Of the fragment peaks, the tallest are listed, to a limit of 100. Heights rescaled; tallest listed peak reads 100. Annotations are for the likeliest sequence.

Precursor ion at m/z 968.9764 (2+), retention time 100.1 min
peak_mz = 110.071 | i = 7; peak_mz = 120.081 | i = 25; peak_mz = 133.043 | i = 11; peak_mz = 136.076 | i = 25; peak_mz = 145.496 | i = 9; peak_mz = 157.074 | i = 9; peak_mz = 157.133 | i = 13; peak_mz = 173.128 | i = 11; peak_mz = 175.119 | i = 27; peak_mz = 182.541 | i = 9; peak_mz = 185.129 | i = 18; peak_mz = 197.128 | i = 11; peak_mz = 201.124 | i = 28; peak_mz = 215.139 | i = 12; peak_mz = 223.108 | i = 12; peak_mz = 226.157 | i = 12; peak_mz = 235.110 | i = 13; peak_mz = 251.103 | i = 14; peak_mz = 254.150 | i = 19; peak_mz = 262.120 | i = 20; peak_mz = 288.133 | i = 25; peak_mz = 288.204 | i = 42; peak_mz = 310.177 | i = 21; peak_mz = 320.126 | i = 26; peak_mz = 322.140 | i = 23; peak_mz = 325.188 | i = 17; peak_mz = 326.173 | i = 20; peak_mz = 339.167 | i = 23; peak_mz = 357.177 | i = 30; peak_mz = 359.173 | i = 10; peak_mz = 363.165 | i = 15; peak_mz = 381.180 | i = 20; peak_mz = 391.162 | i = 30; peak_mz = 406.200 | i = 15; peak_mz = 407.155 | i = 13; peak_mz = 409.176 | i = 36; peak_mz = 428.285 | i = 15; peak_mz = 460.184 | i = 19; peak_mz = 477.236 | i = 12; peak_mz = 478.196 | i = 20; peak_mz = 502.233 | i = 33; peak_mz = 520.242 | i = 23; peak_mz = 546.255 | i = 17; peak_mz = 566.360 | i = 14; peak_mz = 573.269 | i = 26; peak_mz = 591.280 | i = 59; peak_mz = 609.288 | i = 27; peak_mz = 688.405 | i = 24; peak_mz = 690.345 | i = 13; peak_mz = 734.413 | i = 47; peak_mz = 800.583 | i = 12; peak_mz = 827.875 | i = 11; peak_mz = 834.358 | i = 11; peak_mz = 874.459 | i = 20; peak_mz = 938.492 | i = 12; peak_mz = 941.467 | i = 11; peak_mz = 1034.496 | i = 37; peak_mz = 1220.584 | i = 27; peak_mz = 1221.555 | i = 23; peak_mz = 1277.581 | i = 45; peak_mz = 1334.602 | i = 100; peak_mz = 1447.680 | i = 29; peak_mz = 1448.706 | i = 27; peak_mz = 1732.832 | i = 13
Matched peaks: y1 at 175.119, y2 at 288.204, y6 at 688.405, y8 at 874.459, y9 at 1034.496, y12 at 1277.581, y13 at 1334.602, y14 at 1447.680, b2 at 185.129, y10-H2O^2 at 573.269, a2 at 157.133, immonium F at 120.081, immonium C(cam) at 133.043
Potential peptides:
1. LAFSALGGGEC[Carbamidomethyl]GESLAELR, almost certain
Modified residues: carbamidomethylation on C11
Formula: C82H133N23O29S
Calculated monoisotopic mass: 1935.9360 Da
Mass error: +1.1 ppm
Matched intensity: 30%
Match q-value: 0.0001
Source protein: Microtubule cross-linking factor 2 (MTCL2, O94964)
Protein positions: 495-513
Precursor neutral mass: 1935.938 Da
Residues whose order the peaks leave open: L1-A2, F3-A5, G8-E10, G12-E13, S14-E17

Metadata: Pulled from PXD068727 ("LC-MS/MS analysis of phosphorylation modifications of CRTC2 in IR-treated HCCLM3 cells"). The sample originates from Homo sapiens. The sample: strain: HCCLM3; material: cells; treatment: ionizing irradiation; extract: CRTC2 pull-down, tryptic digest. Digestion protease: trypsin. Instrument: Orbitrap Eclipse; fragmentation: HCD.